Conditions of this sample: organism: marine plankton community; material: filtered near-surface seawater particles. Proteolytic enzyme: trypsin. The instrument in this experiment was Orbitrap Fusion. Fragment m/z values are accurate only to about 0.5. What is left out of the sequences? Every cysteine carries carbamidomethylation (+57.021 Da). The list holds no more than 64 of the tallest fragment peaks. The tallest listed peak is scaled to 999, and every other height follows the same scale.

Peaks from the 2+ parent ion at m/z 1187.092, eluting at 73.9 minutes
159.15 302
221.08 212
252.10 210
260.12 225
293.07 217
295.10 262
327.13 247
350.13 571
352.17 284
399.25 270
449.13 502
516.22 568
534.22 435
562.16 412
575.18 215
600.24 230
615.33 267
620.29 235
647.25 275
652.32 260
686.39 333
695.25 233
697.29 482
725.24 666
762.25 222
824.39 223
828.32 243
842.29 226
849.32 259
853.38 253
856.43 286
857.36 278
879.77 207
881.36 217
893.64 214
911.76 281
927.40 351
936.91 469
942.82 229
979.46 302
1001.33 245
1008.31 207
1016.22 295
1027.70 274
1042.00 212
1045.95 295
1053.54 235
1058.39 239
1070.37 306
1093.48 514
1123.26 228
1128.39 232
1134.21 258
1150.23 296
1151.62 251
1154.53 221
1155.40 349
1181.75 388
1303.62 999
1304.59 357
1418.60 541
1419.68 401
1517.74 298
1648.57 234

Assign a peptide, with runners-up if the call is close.
GYEVLYMVDPIDEYAVQQLK [0.99]

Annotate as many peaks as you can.
221.08	b2
260.12	y2
350.13	b3
449.13	b4
516.22	y4
534.22	a5
562.16	b5
615.33	y5
652.32	y11(2+)
686.39	y6
697.29	a6
725.24	b6
828.32	a7
849.32	y7
856.43	b7
927.40	a8
1070.37	b9
1093.48	y9
1303.62	y11
1304.59	y11+i
1418.60	y12
1419.68	y12+i
1517.74	y13

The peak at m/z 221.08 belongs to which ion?
Identity of m/z 221.08: b2 - the first 2 residues (GY), charge 1+.